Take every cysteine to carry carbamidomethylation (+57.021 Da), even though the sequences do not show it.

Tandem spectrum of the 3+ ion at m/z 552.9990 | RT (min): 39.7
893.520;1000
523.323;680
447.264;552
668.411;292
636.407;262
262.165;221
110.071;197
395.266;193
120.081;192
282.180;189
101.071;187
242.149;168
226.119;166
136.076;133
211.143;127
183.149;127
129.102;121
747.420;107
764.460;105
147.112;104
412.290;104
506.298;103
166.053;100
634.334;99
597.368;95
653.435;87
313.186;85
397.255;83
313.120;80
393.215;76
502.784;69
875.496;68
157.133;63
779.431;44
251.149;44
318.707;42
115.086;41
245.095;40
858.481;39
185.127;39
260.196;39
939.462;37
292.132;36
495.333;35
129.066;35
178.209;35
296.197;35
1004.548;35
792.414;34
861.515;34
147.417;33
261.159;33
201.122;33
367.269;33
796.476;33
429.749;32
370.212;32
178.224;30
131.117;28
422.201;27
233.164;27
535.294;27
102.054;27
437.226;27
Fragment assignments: 147.112 y1 +K, 260.196 y2 +L, 397.255 y3 +H, 597.368 y5 +SL, 668.411 y6 +A, 796.476 y7 +Q, 893.520 y8 +P, 447.264 y8²⁺, 211.143 b2 +PL, 282.180 b3 +A, 395.266 b4 +L, 523.323 b5 +Q, 636.407 b6 +L, 764.460 b7 +Q, 861.515 b8 +P, 129.102 y1-H2O, 779.431 y7-NH3, 875.496 y8-H2O, 1004.548 y9-NH3, 502.784 y9-NH3²⁺, 506.298 b5-NH3, 183.149 a2, 367.269 a4, 495.333 a5, 157.133 int. LA-CO, 185.127 int. LA, 201.122 int. SL, 226.119 int. QP, 242.149 int. LQ, 251.149 int. LH, 313.186 int. ALQ, 370.212 int. QLQ, 634.334 int. PQASLH, 101.071 immonium Q, 110.071 immonium H
Putative peptide: PLALQLQPQASLHLK
How sure: 99%
Elemental formula: C76H129N21O20
Mass error: +1.7 ppm
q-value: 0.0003
Specificity: one end was not made by the enzyme
Order not fixed by the main ion series: P1-L2, S11-L12

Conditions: Sample details: run type: standard; material: synthetic tryptic peptide pool. Measured on Orbitrap Fusion ETD (HCD). The peptides are synthetic standards.